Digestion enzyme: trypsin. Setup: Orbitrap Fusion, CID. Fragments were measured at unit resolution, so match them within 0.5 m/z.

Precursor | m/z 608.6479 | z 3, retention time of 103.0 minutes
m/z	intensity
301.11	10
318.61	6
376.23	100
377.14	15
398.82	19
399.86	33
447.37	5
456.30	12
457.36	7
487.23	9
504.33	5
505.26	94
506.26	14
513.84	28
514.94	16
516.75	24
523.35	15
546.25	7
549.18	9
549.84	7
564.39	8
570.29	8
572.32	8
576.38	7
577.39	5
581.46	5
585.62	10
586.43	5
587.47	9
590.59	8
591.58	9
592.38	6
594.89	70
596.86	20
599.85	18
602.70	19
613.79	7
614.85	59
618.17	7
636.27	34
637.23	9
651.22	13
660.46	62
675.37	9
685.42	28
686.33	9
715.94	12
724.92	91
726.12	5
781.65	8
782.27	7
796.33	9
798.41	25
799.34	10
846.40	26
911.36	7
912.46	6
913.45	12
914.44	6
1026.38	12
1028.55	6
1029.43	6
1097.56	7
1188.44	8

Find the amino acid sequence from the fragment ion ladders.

Charge 3+ and m/z 608.6479 put the neutral mass of the precursor at 1822.922 Da.

Starting from water plus a proton (19.018), the y series reads from the C-terminus:
y1 376.23: +357.21 = K(+229.16)
y2 505.26: +129.03 = E
y3 636.27: +131.01 = M
y4 796.33: +160.06 = C(+57.02)
y5 911.36: +115.03 = D
y6 1026.38: +115.02 = D
What is left from the last y ion to MH+: 797.55 = a stretch that the mass alone does not identify

b-ion ladder, read starting at the N-terminus, from a single proton (1.007):
b1 301.11: +300.10 = A with the terminal +229.16
b? 572.32: +271.21 = a gap that may be D + R (this step gives no order)
b? 685.42: +113.10 = L/I
b? 798.41: +112.99 = L/I
b? 913.45: +115.04 = D
b? 1028.55: +115.10 = D
b? 1188.44: +159.89 = C(+57.02)
What is left from the last b ion to MH+ less water: 617.48 = a stretch that the mass alone does not identify

That gives [+229.1629]-A<271.21>LLDDC[+57.0215]MEK[+229.1629]; these steps do not settle the rest. Leu and Ile weigh the same, so both are written L.

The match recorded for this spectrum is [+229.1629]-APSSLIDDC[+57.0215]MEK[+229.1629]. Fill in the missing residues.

PSS weighs 271.117, for the gap of 271.21.
Whole peptide: calculated 1822.921 Da, measured 1822.922.

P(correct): 0.99
Labelled peaks: b1+ 301.11 | y3++ 318.61 | y1+ 376.23 | y1+ 13C 377.14 | y4++ 398.82 | b6++ 399.86 | y5++ 456.30 | y2-H2O+ 487.23 | y2+ 505.26 | y2+ 13C 506.26 | y6++ 513.84 | y7++ 570.29 | b4+ 572.32 | b9++ 594.89 | precursor-H2O+++ 602.70 | y3+ 636.27 | y3+ 13C 637.23 | b10-H2O++ 651.22 | b10++ 660.46 | b5+ 685.42 | b5+ 13C 686.33 | b11-H2O++ 715.94 | b11++ 724.92 | y4+ 796.33 | b6+ 798.41 | b6+ 13C 799.34 | y5+ 911.36 | b7+ 913.45 | b7+ 13C 914.44 | y6+ 1026.38 | b8+ 1028.55 | b9+ 1188.44